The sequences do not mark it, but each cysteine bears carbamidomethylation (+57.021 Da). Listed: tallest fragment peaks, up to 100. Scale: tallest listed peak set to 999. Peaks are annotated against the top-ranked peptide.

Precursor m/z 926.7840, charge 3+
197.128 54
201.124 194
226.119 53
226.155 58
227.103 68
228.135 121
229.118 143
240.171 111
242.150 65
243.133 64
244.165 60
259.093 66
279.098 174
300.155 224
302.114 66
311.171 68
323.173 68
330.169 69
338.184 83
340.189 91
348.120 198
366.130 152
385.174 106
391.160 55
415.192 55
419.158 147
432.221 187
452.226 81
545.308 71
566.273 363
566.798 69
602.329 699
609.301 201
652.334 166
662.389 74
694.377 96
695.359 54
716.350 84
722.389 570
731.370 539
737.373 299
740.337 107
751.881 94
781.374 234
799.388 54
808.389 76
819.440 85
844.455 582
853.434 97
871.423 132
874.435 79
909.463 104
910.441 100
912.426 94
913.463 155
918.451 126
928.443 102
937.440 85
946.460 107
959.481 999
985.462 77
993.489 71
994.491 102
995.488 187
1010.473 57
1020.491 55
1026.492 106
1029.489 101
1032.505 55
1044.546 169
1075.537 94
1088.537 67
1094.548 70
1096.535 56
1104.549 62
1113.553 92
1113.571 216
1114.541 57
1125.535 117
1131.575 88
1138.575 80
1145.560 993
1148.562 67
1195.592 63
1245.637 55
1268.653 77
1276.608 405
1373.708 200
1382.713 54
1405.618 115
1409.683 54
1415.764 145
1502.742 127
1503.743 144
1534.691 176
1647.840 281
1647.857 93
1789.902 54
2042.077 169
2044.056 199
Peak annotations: 959.481 y(8), 1145.560 y(9), 602.329 y(5), 844.455 y(7), 722.389 b(7), 731.370 y(6), 1276.608 y(10), 300.155 int. IDA, 1113.571 b(11)-H2O, 609.301 b(6), 1373.708 b(13), 201.124 int. SL, 432.221 y(3), 1534.691 y(12), 1044.546 b(10), 652.334 int. PPQSLE, 1503.743 b(14) 13C, 229.118 int. ID, 1502.742 b(14), 910.441 b(16)++, 751.881 b(14)++, 1131.575 b(11), 819.440 b(8), 808.389 b(15)-H2O++, 545.308 y(4), 330.169 int. TID, 323.173 int. PPQ, 259.093 int. EE, 302.114 int. WD, 242.150 int. LQ, 243.133 int. LE, 415.192 y(3)-NH3, 226.119 int. PQ
Sequences that fit: {"ATIDAHIPPQSLEEMWDIEGLQER": 0.99}
Formula: C121H188N32O41S | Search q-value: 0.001 | Source protein: Protein translocase subunit SecA (secA, A0A7H8UA19) | Observed mass: 2777.330 Da | Order not shown by the fragments: A1-H6, P9-Q10, Q22-R24

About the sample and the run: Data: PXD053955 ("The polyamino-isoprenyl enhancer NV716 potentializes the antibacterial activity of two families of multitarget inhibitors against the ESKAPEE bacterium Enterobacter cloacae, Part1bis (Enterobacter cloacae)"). The biological material was derived from Enterobacter cloacae. The sample: strain: ATCC 23355; material: cell lysate; extract: streptavidin enrichment of click-labelled proteins. Proteins were subjected to digestion with trypsin. For these measurements the instrument was Q Exactive Plus. Fragment peaks have been charge-reduced to 1+ wherever their charge could be determined.